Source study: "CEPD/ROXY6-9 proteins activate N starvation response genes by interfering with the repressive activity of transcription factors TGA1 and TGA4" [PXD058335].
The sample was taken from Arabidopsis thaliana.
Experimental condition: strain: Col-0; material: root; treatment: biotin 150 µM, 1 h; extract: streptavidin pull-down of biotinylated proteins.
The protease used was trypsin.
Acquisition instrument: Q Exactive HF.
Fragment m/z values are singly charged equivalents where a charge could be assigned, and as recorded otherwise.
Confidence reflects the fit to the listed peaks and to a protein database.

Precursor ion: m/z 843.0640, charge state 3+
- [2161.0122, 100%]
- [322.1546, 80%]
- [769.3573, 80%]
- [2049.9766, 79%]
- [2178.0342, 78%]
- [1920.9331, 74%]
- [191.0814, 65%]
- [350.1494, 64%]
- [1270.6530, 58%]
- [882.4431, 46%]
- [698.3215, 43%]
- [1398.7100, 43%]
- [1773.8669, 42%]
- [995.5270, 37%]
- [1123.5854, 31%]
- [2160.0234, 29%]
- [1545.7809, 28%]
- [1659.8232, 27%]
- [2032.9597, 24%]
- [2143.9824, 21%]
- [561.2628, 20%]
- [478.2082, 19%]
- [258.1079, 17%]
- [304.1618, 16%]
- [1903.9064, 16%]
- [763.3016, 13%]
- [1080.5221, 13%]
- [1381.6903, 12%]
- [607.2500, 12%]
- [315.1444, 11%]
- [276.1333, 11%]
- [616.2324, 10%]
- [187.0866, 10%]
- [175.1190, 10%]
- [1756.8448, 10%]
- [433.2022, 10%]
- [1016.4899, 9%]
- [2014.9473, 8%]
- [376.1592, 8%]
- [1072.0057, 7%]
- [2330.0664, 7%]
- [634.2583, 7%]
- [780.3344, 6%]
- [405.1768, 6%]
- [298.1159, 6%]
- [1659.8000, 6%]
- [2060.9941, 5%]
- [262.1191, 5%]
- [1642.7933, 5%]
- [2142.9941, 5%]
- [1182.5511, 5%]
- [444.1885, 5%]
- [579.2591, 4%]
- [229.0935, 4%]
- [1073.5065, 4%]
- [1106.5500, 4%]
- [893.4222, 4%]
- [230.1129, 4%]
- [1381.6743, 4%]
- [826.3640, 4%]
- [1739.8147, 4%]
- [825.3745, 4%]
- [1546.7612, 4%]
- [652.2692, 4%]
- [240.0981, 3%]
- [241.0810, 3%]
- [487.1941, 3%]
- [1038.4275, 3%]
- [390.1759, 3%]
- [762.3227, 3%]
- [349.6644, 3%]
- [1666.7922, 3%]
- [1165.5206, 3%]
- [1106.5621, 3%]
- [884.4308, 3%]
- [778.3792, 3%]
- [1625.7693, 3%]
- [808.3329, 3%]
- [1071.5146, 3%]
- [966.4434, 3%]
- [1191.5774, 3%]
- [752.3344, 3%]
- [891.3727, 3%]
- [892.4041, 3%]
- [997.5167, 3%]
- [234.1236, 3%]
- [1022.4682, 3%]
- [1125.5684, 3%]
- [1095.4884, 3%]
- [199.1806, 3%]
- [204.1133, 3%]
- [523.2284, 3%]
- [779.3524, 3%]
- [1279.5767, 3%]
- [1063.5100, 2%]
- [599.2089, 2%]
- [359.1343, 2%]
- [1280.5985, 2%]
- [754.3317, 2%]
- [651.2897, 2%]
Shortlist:
* YWQEFNNFQFQLIAHQEER (confident)
Mods: none | Chemical formula: C117H159N31O33 | Error: -0.6 ppm | Intensity explained: 81% | Protein: Beclin-1-like protein (ATG6, Q9M367) | Protein positions: 266-284 | Precursor neutral mass: 2526.170 Da | Residues whose order the peaks leave open: none
Fragment matches:
* 175.12 = y1
* 304.16 = y2
* 433.20 = y3
* 561.26 = y4
* 698.32 = y5
* 349.66 = y5 2+
* 769.36 = y6
* 882.44 = y7
* 995.53 = y8
* 1123.59 = y9
* 1270.65 = y10
* 1398.71 = y11
* 1545.78 = y12
* 1659.82 = y13
* 1773.87 = y14
* 1920.93 = y15
* 2049.98 = y16
* 2178.03 = y17
* 1182.55 = y18 2+
* 350.15 = b2
* 478.21 = b3
* 607.25 = b4
* 752.33 = y6-NH3
* 1106.56 = y9-NH3
* 1381.69 = y11-NH3
* 1642.79 = y13-NH3
* 1756.84 = y14-NH3
* 1903.91 = y15-NH3
* 2032.96 = y16-NH3
* 1016.49 = y16-H2O 2+
* 2160.02 = y17-H2O
* 2161.01 = y17-NH3
* 1080.52 = y17-H2O 2+
* 322.15 = a2
* 579.26 = a4
* 229.09 = internal-NN
* 230.11 = internal-QE-CO
* 234.12 = internal-FN-CO
* 240.10 = internal-QE-H2O
* 258.11 = internal-QE
* 262.12 = internal-FN
* 276.13 = internal-FQ
* 315.14 = internal-WQ
* 376.16 = internal-FNN
* 390.18 = internal-NFQ
* 405.18 = internal-QEF
* 444.19 = internal-WQE
* 523.23 = internal-FNNF